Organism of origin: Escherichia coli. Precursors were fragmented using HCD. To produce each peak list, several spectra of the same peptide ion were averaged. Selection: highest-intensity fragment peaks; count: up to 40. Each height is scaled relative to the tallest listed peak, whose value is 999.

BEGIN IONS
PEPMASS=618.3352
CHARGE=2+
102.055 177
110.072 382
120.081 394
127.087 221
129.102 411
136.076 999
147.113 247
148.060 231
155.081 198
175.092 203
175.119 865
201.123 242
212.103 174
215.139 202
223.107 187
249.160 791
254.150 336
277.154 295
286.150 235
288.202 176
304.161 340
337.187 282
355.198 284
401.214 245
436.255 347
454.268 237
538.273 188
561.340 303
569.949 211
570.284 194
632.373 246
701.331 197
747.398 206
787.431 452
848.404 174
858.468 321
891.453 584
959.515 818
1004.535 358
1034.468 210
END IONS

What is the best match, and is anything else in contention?
YLTAGEIAELR 0.99

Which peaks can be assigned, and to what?
immonium E (102.055) | immonium Y (136.076) | y1 (175.119) | a2 (249.160) | b2 (277.154) | y2 (288.202) | y7 (787.431) | y8 (858.468) | y9 (959.515)

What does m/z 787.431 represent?
The signal at m/z 787.431 corresponds to y7, namely the last 7 residues (GEIAELR), charge 1+.

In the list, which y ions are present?
y1, y2, y7, y8 and y9.

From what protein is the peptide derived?
3-oxo-tetronate 4-phosphate decarboxylase (otnC, Q46890), residues 201 to 211.

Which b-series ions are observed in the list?
b2.